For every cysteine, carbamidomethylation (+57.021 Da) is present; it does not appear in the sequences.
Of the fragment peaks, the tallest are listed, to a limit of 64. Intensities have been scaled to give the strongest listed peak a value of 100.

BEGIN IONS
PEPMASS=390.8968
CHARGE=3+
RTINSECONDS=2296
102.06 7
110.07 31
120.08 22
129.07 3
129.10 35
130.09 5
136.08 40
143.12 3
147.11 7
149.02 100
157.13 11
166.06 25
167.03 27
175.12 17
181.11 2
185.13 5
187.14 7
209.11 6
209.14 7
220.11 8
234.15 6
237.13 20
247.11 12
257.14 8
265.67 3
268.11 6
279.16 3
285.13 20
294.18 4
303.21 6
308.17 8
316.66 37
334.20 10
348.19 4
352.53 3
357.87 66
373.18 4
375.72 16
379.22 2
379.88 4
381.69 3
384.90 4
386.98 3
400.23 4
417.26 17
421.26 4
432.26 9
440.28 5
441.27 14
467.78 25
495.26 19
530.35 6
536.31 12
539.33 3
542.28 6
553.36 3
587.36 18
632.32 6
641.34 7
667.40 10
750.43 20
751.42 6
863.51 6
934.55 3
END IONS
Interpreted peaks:
ion	m/z
y1 +R	175.12
y2 +K	303.21
y3 +N	417.26
y4 +L	530.35
y4 2+	265.67
y5 +G	587.36
y5 2+	294.18
y6 +Y	750.43
y6 2+	375.72
y7 +L	863.51
y7 2+	432.26
y8 +A	934.55
y8 2+	467.78
y9 2+ +H	536.31
y9 3+	357.87
b2 +VH	237.13
b3 +A	308.17
b4 +L	421.26
b6 +YG	641.34
y3-NH3	400.23
a2	209.14
H immonium	110.07
Y immonium	136.08
Putative IDs:
- VHALYGLNKR	secure
Elemental formula: C53H87N17O13 | Monoisotopic mass: 1169.6669 Da | Mass error: +1.4 ppm | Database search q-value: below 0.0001 | Observed mass: 1169.669 Da | Residues whose order the peaks leave open: none

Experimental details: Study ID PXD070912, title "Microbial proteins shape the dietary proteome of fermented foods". Sample details: material: tempeh; extract: SDS lysate, S-Trap tryptic peptides. Peptides were generated by digestion with trypsin. Instrument used: Orbitrap Exploris 480. Fragmentation used: HCD.